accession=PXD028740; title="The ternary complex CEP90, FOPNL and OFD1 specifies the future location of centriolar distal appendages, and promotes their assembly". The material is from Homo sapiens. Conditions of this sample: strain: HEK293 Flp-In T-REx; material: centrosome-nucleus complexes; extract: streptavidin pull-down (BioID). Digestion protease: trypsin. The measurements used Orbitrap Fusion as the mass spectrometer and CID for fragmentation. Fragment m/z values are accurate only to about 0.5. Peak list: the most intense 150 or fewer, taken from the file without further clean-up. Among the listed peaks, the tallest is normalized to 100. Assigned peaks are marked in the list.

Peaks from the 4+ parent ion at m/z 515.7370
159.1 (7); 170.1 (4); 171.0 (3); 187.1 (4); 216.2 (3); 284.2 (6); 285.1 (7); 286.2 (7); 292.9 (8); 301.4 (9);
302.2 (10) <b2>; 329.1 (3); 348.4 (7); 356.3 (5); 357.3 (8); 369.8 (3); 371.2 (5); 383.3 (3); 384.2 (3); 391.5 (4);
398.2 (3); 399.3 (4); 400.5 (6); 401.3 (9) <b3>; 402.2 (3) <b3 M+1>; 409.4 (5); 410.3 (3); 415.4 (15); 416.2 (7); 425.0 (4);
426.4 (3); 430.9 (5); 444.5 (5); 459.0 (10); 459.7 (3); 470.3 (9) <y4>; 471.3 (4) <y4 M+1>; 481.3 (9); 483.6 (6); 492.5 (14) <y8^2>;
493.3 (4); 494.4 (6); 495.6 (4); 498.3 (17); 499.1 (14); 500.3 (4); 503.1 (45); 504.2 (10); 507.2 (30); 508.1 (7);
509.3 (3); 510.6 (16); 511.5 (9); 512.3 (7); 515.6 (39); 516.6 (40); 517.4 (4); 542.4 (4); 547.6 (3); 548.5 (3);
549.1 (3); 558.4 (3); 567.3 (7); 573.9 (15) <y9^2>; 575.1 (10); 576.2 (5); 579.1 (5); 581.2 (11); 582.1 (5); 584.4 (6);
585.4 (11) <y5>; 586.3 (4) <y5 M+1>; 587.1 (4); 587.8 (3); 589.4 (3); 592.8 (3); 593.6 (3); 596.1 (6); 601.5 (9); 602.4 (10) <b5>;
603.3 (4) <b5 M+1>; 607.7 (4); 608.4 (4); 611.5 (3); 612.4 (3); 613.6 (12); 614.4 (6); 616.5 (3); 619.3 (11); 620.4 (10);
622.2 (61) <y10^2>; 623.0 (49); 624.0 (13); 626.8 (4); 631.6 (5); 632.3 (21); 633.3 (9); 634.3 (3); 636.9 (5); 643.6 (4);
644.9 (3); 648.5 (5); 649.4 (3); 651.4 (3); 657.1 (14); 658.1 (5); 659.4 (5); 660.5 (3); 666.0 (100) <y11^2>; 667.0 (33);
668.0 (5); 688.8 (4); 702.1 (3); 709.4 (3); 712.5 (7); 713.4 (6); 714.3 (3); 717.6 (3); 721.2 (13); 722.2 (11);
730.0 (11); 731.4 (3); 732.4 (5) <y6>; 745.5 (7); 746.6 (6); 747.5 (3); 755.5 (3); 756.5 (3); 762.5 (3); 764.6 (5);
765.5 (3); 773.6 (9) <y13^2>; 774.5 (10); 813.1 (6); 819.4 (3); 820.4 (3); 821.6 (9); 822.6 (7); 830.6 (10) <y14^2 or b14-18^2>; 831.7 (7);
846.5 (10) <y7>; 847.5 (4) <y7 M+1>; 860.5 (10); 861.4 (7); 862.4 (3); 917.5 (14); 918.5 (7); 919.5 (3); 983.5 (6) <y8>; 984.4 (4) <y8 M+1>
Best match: WDVNSQSPYHNFDSVHK
Reliability: 99%
Calculated mass: 2058.9184 Da; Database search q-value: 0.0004; Organism: Homo sapiens; Specificity: one end was not made by the enzyme